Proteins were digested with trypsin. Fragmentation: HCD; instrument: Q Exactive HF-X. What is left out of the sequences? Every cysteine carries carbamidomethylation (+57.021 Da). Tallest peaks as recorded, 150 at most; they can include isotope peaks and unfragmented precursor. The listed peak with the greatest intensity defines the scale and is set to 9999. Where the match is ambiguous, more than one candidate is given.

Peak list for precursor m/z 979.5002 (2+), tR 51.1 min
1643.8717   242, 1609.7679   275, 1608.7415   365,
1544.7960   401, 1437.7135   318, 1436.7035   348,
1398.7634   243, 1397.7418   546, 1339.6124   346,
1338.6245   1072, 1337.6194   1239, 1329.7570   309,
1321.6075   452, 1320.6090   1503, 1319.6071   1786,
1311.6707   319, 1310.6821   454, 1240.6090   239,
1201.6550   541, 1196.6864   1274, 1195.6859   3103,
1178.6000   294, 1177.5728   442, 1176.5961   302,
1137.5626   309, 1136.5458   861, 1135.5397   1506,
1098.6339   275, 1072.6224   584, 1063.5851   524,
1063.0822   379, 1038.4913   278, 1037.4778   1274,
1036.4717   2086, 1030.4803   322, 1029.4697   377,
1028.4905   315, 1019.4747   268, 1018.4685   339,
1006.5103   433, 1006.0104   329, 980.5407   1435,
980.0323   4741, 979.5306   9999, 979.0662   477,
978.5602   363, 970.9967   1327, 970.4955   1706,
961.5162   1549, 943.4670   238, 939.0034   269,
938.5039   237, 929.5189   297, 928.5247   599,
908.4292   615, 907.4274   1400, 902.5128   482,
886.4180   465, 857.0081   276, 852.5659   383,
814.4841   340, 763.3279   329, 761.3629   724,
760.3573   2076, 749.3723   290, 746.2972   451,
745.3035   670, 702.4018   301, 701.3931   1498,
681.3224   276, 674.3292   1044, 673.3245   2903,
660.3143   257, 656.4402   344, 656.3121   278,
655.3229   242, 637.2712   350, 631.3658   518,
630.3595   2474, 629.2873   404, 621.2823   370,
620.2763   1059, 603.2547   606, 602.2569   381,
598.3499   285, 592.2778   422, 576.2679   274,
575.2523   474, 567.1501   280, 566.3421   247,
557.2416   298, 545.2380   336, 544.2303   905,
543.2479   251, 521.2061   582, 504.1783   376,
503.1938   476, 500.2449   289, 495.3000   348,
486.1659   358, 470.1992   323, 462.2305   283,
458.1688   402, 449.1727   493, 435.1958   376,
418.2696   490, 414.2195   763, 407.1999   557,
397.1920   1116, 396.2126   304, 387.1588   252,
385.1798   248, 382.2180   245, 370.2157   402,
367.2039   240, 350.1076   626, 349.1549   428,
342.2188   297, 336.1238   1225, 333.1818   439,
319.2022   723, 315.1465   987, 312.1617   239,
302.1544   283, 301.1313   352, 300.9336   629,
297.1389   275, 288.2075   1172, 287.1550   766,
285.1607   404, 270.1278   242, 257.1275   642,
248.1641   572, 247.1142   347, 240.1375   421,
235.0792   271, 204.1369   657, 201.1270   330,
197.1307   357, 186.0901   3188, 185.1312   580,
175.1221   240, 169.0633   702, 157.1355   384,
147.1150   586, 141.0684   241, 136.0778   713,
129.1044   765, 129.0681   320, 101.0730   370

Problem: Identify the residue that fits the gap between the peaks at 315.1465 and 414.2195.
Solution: A gap of 99.0730 fits valine (V), residue mass 99.0684.

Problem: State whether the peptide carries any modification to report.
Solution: Yes. The peptide carries the following: oxidation on M4.

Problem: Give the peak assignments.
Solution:
y1 +K: 147.1150
y2 +T: 248.1641
y3 +A: 319.2022
y4 +V: 418.2696
y6 +PD: 630.3595
y7 +A: 701.3931
y8 +I: 814.4841
y9 +N: 928.5247
y11 +GL: 1098.6339
y12 +P: 1195.6859
y12++: 598.3499
y14 +SD: 1397.7418
y15 +M[Oxidation]: 1544.7960
b2 +QW: 315.1465
b3 +V: 414.2195
y1-H2O: 129.1044
b2-H2O: 297.1389
b3-H2O: 396.2126
b3-NH3: 397.1920
b4-H2O: 543.2479
b4-NH3: 544.2303
b6-H2O: 745.3035
b6-NH3: 746.2972
a1: 101.0730
a2: 287.1550
precursor-H2O++: 970.4955
internal GLN: 285.1607
internal PDV: 312.1617
internal M[Oxidation]SD: 350.1076
internal PGLNI: 495.3000
internal PGLNIA: 566.3421
b4-NH3 iso1: 545.2380
y6 iso1: 631.3658
y7 iso1: 702.4018
precursor-H2O++ iso1: 970.9967
y12 iso1: 1196.6864

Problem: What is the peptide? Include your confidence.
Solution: QWVM[Oxidation]SDPGLNIAPDVATK 0.99
Another precursor seems to contribute: AAEDLEKEGISAEVIDLR (2+), giving y1 175.1221, y2 288.2075, b4 387.1588, b5 500.2449, b6 629.2873, y8 902.5128, y10 1072.6224, y11 1201.6550, y12 1329.7570